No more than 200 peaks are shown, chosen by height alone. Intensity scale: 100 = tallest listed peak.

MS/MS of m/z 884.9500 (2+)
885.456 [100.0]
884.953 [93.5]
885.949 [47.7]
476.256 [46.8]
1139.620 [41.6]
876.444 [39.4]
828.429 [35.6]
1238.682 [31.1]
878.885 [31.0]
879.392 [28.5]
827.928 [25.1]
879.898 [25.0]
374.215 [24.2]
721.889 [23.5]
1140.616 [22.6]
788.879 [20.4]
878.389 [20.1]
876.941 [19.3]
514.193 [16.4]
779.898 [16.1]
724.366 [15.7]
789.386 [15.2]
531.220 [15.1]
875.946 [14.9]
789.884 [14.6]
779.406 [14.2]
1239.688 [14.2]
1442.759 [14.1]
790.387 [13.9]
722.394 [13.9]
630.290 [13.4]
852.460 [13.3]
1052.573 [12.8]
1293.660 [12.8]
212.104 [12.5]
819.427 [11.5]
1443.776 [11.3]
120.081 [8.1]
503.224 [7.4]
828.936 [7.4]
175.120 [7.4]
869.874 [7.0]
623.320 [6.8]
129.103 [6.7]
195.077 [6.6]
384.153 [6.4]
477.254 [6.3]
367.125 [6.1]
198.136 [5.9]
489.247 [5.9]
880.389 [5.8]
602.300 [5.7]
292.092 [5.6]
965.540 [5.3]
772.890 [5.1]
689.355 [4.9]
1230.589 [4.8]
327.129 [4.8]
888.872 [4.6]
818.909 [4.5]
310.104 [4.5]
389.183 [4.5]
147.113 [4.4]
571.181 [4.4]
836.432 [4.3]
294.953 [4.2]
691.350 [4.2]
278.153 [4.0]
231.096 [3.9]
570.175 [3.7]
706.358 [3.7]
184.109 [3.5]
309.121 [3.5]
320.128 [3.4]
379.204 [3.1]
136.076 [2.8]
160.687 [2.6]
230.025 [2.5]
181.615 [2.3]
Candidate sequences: {"NPDGFVSSLKTFPTMK": "99%"}
Mods: none
Chemical formula: C80H125N19O24S
Theoretical neutral mass: 1767.8866 Da
Bonds covered: 15 of 15
Protein: Decapping and exoribonuclease protein (DXO, O77932)
Precursor neutral mass: 1767.885 Da
Peak labels: F immonium at 120.081, y1-H2O at 129.103, y1 at 147.113, a2 at 184.109, b2-NH3 at 195.077, b2 at 212.104, y2 at 278.153, b3-H2O at 309.121, b3-NH3 at 310.104, b3 at 327.129, b4-NH3 at 367.125, y3 at 379.204, b4 at 384.153, y4 at 476.256, y4 iso1 at 477.254, a5 at 503.224, b5-NH3 at 514.193, b5 at 531.220, y5 at 623.320, b6 at 630.290, y6-H2O at 706.358, y13^2+ at 721.889, y13^2+ iso1 at 722.394, y6 at 724.366, y14^2+ at 779.406, y15-H2O^2+ at 818.909, y15-NH3^2+ at 819.427, y15^2+ at 827.928, y15^2+ iso1 at 828.429, y15^2+ iso2 at 828.936, y7 at 852.460, precursor-H2O^2+ at 875.946, precursor-NH3^2+ at 876.444, precursor-NH3^2+ iso1 at 876.941, precursor^2+ at 884.953, precursor^2+ iso1 at 885.456, precursor^2+ iso2 at 885.949, y8 at 965.540, y9 at 1052.573, y10 at 1139.620, y10 iso1 at 1140.616, y11 at 1238.682, y11 iso1 at 1239.688, b12 at 1293.660, y13 at 1442.759

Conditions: Biological source: Homo sapiens. Cleaved with trypsin. Fragmentation was carried out by HCD.